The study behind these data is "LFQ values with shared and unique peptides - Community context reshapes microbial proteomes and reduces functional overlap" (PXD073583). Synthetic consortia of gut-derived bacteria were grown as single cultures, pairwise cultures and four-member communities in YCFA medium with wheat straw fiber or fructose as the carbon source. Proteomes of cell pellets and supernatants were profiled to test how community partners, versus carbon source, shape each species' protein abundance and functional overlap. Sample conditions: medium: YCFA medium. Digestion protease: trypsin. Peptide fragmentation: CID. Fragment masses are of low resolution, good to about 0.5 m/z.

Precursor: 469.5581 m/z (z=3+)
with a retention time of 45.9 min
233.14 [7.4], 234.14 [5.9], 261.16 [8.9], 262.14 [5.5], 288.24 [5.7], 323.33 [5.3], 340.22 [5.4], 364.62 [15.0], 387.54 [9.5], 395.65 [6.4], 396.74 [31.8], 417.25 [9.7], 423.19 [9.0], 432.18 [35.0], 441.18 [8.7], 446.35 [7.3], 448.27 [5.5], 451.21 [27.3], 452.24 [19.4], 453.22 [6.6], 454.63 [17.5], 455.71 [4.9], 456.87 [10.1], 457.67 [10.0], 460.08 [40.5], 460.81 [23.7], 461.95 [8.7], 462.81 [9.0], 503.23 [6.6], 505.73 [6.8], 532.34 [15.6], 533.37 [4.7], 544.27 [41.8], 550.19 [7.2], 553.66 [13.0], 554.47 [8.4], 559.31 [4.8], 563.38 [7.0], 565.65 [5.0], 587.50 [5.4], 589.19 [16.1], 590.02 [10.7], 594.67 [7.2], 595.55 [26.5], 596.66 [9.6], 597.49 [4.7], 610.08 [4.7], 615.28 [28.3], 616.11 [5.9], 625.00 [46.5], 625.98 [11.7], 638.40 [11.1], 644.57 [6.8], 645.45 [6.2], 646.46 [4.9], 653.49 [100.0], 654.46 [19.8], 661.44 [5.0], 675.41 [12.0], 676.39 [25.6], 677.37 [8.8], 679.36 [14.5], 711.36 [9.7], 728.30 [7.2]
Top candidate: EHDPAELAFYSK
Confidence: confident
Species: Butyrivibrio fibrisolvens; Neutral mass: 1405.652 Da
What each peak is: 544.27 [y4] | 615.28 [y5 +A] | 728.30 [y6 +L] | 364.62 [y6^2+] | 550.19 [b5] | 679.36 [b6 +E] | 340.22 [b6^2+] | 396.74 [b7^2+ +L] | 432.18 [b8^2+ +A] | 505.73 [b9^2+ +F] | 587.50 [b10^2+ +Y] | 616.11 [y5 M+1]